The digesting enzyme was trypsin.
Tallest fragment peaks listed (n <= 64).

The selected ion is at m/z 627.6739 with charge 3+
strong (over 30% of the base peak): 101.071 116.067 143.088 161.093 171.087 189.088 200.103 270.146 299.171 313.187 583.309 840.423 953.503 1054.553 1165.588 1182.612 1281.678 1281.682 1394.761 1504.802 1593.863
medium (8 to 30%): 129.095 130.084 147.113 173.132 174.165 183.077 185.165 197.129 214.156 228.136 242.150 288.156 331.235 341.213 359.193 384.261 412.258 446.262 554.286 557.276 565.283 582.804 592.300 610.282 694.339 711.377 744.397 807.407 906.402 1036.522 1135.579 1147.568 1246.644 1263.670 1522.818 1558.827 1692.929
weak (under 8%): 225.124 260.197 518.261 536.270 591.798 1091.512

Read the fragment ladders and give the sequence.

Charge 3+ and m/z 627.6739 put the neutral mass of the precursor at 1880.000 Da.

y-ion ladder, read starting at the C-terminus, from H2O plus a proton (19.018):
y1 147.113: +128.095 = K
y2 260.197: +113.084 = L/I
y3 331.235: +71.038 = A
y4 446.262: +115.027 = D
y6 711.377: +265.115 = maybe H + Q; order not shown
y7 840.423: +129.046 = E
y8 953.503: +113.080 = L/I
y9 1054.553: +101.050 = T
y10 1182.612: +128.059 = Q
y11 1281.678: +99.066 = V
y12 1394.761: +113.083 = L/I
y13 1522.818: +128.057 = Q
y14 1593.863: +71.045 = A
y15 1692.929: +99.066 = V
Step from the final y ion to the whole peptide (MH+): 188.08 = maybe G + M, or S + T; order not shown

b ladder as read from the N-terminus, with a proton (1.007) as the base:
b2 189.088: +188.081 = maybe G + M, or S + T; order not shown
b3 288.156: +99.068 = V
b4 359.193: +71.037 = A

Sequence with mass gaps: <188.081>VAQLVQTLE<265.115>DALK. L stands for leucine or isoleucine, which have the same mass.

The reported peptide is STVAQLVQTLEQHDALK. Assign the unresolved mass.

188.081: ST, 188.080 by calculation
265.115: QH, 265.117 by calculation
The peptide's calculated mass is 1880.000 Da.

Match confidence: high, 99%
Annotated peaks: 1054.553 y9, 1182.612 y10, 270.146 b3-H2O, 200.103 AQ internal, 189.088 b2, 1394.761 y12, 840.423 y7, 953.503 y8, 161.093 a2, 1165.588 y10-NH3, 313.187 AQL internal, 1593.863 y14, 1504.802 y13-H2O, 1281.678 y11, 101.071 imm Q, 299.171 VAQ internal, 711.377 y6, 412.258 VAQL internal, 147.113 y1, 242.150 QL internal, 582.804 y10-H2O^2+, 288.156 b3, 214.156 QL-CO internal, 446.262 y4, 1522.818 y13, 1692.929 y15, 331.235 y3, 359.193 b4, 228.136 VQ internal, 130.084 y1-NH3, 1263.670 y11-H2O, 260.197 y2